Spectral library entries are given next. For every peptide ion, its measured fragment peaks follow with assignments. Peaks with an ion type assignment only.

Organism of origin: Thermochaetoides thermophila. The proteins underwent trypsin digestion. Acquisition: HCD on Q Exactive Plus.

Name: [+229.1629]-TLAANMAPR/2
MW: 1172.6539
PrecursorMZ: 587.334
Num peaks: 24
104.053 208 imm M
112.086 81 imm R-NH3
158.091 94 y_1-NH3
175.118 517 y_1
230.170 873 tag ion
255.144 718 y_2-NH3
272.171 223 y_2
303.221 106 a_1
326.181 100 y_3-NH3
331.217 289 b_1
343.207 83 y_3
444.301 151 b_2
474.243 124 y_4
515.338 254 b_3
578.325 212 p-H2O(2+)
578.823 245 p-NH3(2+)
659.330 183 y_6
700.418 999 b_5
730.360 314 y_7
803.464 134 a_6
831.459 475 b_6
843.447 463 y_8
874.499 81 a_7
902.496 630 b_7
Conf.: near certain

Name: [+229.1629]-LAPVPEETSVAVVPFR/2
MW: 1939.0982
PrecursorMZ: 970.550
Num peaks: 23
169.097 60 int. AP
175.118 169 y_1
230.169 771 tag ion
315.258 301 a_1
343.253 767 b_1
386.295 132 a_2
402.211 109 y_3-NH3
414.290 900 b_2
419.239 158 y_3
511.344 86 b_3
582.417 141 a_4
610.410 447 b_4
665.853 89 y_12(2+)
688.413 89 y_6
874.507 73 y_8
975.557 149 y_9
1104.604 83 y_10
1233.636 72 y_11
1252.702 68 b_10
1330.696 899 y_12
1422.789 89 b_12
1526.817 999 y_14
1597.859 288 y_15
Conf.: near certain

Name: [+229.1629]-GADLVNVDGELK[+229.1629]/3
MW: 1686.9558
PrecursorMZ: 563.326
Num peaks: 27
186.123 95 int. VN-CO
187.071 29 int. AD
214.118 108 int. VN
215.102 37 int. VD
230.170 259 tag ion
302.097 47 int. DGE
329.145 36 int. NVD
376.275 774 y_1
473.254 457 b_3
489.359 578 y_2
558.343 31 a_4
586.339 999 b_4
600.392 34 y_3-H2O
618.401 253 y_3
657.412 106 y_4-H2O
675.422 484 y_4
685.408 610 b_5
771.455 64 a_6
772.440 94 y_5-H2O
790.450 578 y_5
799.450 776 b_6
889.520 74 y_6
898.519 55 b_7
1003.561 51 y_7
1013.547 45 b_8
1070.570 32 b_9
1199.601 30 b_10
Conf.: near certain

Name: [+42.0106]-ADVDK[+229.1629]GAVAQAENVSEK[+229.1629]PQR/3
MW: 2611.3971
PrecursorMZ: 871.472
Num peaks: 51
175.119 276 y_1
200.102 126 int. AQ
229.081 97 b_2
230.170 566 tag ion
300.154 114 a_3
328.149 159 b_3
379.247 578 y_4(2+)
383.203 163 y_3-NH3
400.229 486 y_3
400.720 108 b_5(2+)
429.231 257 b_6(2+)
464.749 265 b_7(2+)
487.283 123 y_6(2+)
514.283 187 b_8(2+)
530.312 145 int. DK[+229.1629]G
536.819 109 y_7(2+)
549.802 90 b_9(2+)
574.339 73 int. SEK[+229.1629]
593.839 349 y_8(2+)
649.351 139 b_11(2+)
658.362 95 y_9(2+)
693.880 172 y_10(2+)
757.486 195 y_4
757.909 149 y_11(2+)
762.425 131 y_17(3+)
793.429 232 y_12(2+)
795.448 902 y_18(3+)
800.435 284 b_5
833.790 169 y_19(3+)
842.962 135 y_13(2+)
857.459 425 b_6
865.469 412 p-H2O(3+)
865.800 999 p-NH3(3+)
886.526 132 y_5
900.499 120 a_7
906.992 234 y_15(2+)
928.492 726 b_7
956.534 150 y_6-NH3
973.562 501 y_6
999.565 109 a_8
1027.561 464 b_8
1072.633 148 y_7
1098.598 336 b_9
1107.094 233 b_17(2+)
1186.674 237 y_8
1219.638 233 b_19(2+)
1226.658 137 b_10
1227.655 160 b_10 M+1
1297.695 72 b_11
1315.717 148 y_9
1386.751 136 y_10
Conf.: near certain